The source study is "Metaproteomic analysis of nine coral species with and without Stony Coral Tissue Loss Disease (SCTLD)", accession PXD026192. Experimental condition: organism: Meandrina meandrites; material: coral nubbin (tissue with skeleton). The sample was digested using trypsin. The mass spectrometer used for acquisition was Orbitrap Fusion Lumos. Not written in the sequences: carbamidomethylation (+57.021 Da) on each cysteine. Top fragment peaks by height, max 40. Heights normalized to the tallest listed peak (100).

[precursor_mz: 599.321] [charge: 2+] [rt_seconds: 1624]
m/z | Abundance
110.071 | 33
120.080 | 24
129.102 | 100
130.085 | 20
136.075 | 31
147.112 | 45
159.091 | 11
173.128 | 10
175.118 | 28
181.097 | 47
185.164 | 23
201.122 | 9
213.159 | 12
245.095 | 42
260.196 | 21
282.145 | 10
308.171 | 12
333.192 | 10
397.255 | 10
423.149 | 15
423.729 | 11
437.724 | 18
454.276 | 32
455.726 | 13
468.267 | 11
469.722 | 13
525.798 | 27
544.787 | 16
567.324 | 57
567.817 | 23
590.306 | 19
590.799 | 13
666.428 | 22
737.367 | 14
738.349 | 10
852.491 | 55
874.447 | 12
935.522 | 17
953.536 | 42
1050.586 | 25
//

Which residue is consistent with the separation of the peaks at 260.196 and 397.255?
For a gap of 137.059, the match is histidine (H), with residue mass 137.059.

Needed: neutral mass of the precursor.
Neutral mass = 2 × (m/z − 1.00728) = 1196.627 Da.

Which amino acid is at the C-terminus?
Residue: lysine (K).

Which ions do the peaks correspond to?
y1 +K (147.112), y2 +I (260.196), y3 +H (397.255), y4 +G (454.276), y6 +VL (666.428), y8 +GE (852.491), y9 +T (953.536), y10 +P (1050.586), y10++ (525.798), b2 +M[Oxidation]P (245.095), b9++ (469.722), y1-H2O (129.102), y1-NH3 (130.085), y9-H2O (935.522), y9-H2O++ (468.267), b2-CH4SO (181.097), b3-CH4SO (282.145), precursor-H2O++ (590.306), precursor-NH3++ (590.799), VL-CO internal (185.164), VL internal (213.159), LGH internal (308.171), Imm-H (110.071)

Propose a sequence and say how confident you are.
1) M[Oxidation]PTGEVLGHIK	99%

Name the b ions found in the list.
b2 and b9.

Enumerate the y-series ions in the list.
y1, y2, y3, y4, y6, y8, y9 and y10.

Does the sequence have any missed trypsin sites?
No missed sites.